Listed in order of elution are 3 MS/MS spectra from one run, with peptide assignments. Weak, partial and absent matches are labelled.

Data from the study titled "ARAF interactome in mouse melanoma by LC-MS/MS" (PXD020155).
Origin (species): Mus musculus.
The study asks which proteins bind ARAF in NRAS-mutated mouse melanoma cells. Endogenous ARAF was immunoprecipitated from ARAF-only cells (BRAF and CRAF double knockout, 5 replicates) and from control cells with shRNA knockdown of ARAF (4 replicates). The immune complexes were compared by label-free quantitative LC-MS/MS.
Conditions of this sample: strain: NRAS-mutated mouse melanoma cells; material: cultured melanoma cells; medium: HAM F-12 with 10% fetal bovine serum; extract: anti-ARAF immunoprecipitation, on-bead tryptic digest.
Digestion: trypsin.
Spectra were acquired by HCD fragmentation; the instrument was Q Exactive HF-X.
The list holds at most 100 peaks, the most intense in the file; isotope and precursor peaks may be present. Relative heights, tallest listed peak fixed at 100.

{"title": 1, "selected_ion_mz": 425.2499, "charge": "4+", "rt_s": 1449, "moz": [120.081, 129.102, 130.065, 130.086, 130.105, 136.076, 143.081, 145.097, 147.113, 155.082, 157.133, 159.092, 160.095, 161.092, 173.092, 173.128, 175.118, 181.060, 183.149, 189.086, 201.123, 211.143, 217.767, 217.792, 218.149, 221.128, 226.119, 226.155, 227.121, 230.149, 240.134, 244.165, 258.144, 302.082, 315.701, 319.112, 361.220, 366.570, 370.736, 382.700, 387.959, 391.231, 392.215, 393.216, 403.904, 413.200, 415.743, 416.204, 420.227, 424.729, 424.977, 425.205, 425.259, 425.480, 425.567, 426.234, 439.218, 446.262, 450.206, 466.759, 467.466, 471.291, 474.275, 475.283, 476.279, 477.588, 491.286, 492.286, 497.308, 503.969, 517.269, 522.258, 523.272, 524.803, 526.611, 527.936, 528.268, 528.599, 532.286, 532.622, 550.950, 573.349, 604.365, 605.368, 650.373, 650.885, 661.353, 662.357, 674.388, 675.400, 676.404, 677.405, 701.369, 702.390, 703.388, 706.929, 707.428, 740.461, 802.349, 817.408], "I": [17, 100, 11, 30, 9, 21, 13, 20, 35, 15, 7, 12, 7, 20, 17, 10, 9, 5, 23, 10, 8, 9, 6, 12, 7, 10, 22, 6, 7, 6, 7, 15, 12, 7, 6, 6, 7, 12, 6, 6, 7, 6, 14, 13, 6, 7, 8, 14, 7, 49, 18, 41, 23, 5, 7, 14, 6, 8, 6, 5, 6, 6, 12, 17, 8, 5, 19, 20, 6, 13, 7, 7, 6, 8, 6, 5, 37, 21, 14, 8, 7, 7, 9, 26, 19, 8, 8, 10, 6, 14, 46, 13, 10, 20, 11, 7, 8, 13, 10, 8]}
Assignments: {"147.113": "y1", "244.165": "y2", "740.461": "y7", "370.736": "y7²⁺", "366.570": "y10³⁺", "650.373": "y12²⁺", "706.929": "y13²⁺", "503.969": "y14³⁺", "189.086": "b2", "129.102": "y1-H2O", "130.086": "y1-NH3", "226.155": "y2-H2O", "161.092": "a2", "258.144": "a3", "130.105": "y1-H2O+i", "707.428": "y13²⁺+i"}
Interpretation: STPLSDTKKPSALKPK
Conf.: likely, 75%

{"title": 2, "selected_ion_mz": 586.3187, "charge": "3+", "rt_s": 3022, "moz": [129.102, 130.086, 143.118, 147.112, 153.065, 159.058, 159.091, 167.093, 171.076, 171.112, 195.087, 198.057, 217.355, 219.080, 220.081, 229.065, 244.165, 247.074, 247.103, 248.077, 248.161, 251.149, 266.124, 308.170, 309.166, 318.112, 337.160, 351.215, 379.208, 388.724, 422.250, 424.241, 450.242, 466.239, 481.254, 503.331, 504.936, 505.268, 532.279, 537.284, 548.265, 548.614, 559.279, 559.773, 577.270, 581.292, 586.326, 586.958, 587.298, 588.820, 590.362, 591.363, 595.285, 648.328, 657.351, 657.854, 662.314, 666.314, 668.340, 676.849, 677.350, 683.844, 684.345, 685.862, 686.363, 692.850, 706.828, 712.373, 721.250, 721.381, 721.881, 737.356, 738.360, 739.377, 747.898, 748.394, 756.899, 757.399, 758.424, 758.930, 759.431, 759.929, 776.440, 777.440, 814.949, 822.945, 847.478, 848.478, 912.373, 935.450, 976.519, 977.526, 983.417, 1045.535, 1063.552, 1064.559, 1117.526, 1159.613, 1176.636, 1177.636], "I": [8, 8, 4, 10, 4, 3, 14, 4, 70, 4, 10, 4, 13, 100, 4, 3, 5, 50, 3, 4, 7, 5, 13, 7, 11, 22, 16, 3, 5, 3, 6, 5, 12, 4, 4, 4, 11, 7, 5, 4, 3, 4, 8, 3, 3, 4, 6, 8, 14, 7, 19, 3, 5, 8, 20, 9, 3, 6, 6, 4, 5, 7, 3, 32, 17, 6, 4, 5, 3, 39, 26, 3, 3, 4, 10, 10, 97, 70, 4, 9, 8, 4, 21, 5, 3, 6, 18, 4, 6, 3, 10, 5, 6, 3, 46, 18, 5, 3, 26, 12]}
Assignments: -
Interpretation: no confident match

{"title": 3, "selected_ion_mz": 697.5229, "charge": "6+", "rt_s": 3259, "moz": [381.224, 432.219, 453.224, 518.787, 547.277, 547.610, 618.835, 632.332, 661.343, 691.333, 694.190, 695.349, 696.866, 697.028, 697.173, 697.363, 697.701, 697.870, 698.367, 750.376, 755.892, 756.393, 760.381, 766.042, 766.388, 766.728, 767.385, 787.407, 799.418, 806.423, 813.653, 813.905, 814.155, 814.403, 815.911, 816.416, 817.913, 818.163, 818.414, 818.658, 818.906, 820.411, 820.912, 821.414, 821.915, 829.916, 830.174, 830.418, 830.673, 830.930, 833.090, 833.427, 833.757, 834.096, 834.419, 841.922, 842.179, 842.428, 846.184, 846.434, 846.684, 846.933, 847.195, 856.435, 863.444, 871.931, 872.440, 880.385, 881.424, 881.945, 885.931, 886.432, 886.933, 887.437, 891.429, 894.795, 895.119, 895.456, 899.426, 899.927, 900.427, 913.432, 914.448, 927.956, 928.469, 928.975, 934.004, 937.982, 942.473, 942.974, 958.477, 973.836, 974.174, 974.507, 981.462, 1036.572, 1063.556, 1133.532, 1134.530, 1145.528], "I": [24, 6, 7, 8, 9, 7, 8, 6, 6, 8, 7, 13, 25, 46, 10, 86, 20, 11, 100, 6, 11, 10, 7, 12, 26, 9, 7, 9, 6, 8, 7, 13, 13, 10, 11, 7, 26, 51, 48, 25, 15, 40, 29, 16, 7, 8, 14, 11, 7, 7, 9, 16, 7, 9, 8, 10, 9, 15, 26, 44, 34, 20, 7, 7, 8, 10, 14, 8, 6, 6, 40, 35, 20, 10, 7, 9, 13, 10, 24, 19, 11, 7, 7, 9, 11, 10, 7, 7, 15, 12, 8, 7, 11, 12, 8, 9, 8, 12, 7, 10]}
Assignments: -
Interpretation: none found